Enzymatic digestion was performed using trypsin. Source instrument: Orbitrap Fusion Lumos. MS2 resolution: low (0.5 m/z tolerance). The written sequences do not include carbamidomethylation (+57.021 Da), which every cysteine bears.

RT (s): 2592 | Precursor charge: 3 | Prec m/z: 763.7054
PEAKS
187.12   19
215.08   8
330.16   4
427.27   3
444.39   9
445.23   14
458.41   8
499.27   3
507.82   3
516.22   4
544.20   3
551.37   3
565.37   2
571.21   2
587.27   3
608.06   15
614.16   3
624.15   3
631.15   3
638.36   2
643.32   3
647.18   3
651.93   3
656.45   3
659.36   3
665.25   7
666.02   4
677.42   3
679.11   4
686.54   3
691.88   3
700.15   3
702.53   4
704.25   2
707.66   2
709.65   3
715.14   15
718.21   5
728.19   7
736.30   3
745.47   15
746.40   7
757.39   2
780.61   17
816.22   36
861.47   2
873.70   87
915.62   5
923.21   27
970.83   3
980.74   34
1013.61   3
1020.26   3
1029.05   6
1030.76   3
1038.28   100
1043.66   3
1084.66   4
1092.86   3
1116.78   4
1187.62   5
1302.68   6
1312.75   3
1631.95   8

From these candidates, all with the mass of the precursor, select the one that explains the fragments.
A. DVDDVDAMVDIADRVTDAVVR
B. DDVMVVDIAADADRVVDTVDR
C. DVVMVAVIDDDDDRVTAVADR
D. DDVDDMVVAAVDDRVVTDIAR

Selected: A, DVDDVDAMVDIADRVTDAVVR. Matching the b and y ions to the spectrum gives 22 for A, 8 for B, 8 for C and 5 for D.

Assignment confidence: 99%
Assignments: [(444.39, "y4"), (915.62, "y8"), (458.41, "y8^2"), (1030.76, "y9"), (551.37, "y10^2"), (608.06, "y11^2"), (715.14, "y13^2"), (780.61, "y14^2"), (816.22, "y15^2"), (873.70, "y16^2"), (923.21, "y17^2"), (980.74, "y18^2"), (1038.28, "y19^2"), (215.08, "b2"), (330.16, "b3"), (445.23, "b4"), (544.20, "b5"), (659.36, "b6"), (861.47, "b8"), (1013.61, "y9-NH3"), (1084.66, "y10-NH3"), (1312.75, "y12-NH3"), (656.45, "y12-H2O^2"), (1029.05, "y19-H2O^2"), (187.12, "a2 or y3^2")]